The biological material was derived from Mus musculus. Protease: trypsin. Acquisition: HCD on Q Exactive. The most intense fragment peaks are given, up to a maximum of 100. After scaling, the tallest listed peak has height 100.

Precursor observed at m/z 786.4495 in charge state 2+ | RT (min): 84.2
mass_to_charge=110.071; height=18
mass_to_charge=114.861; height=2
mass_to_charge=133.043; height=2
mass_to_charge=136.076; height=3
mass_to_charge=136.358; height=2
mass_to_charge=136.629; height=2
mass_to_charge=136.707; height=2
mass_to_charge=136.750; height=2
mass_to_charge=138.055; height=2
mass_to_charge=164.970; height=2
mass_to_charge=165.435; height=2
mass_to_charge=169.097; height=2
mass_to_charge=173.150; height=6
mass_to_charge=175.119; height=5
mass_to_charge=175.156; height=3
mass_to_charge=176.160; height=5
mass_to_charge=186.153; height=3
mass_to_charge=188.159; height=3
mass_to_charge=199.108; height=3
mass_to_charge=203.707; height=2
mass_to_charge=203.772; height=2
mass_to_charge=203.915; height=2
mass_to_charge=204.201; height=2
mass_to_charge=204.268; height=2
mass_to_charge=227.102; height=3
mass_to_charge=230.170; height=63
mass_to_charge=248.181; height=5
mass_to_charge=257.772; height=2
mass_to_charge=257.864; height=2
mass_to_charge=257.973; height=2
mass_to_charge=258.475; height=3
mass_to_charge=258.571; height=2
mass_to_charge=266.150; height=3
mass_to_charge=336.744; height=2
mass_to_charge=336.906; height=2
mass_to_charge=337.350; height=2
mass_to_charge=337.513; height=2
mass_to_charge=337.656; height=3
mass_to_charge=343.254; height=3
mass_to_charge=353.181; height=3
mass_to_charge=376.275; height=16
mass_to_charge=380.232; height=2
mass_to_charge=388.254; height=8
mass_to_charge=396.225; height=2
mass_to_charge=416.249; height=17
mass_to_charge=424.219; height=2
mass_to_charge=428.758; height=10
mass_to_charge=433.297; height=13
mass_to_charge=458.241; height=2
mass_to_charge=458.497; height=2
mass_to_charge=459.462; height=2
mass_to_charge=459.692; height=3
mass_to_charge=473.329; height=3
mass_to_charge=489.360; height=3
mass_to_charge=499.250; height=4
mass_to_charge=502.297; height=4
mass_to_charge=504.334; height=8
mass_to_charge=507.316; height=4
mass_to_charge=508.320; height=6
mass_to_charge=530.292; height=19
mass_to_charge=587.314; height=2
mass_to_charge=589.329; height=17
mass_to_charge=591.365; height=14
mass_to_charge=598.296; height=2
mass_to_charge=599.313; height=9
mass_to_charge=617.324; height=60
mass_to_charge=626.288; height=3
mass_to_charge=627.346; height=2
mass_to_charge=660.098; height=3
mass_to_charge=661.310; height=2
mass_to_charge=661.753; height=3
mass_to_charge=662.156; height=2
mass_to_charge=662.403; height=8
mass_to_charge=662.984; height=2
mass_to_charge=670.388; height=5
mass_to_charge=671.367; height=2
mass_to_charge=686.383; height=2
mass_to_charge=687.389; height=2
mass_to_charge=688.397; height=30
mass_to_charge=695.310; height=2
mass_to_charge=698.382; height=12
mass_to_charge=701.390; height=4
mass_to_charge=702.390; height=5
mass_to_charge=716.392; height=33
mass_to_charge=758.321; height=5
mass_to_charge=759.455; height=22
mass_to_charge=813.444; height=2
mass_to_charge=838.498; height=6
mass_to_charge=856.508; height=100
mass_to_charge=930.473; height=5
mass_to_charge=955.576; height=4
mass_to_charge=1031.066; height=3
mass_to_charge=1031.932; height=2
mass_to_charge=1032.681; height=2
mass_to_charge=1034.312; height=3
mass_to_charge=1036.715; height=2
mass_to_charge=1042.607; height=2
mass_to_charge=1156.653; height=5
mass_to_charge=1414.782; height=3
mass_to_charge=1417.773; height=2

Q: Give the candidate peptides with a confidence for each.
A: (tmt)-WNSVPPASAGK(tmt)
ID confidence: 0.99

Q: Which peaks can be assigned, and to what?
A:
169.097  internal PA
230.170  cleaved tag
266.150  internal PPA
353.181  internal PPAS
376.275  y1
380.232  y6^2
388.254  a1
416.249  b1
424.219  internal PPASA
428.758  y7^2
433.297  y2
502.297  a2
504.334  y3
530.292  b2
589.329  a3
591.365  y4
599.313  b3-H2O
617.324  b3
662.403  y5
688.397  a4
698.382  b4-H2O
716.392  b4
759.455  y6
813.444  b5
838.498  y7-H2O
856.508  y7
955.576  y8
1042.607  y9
1156.653  y10

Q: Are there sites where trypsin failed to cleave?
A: Zero.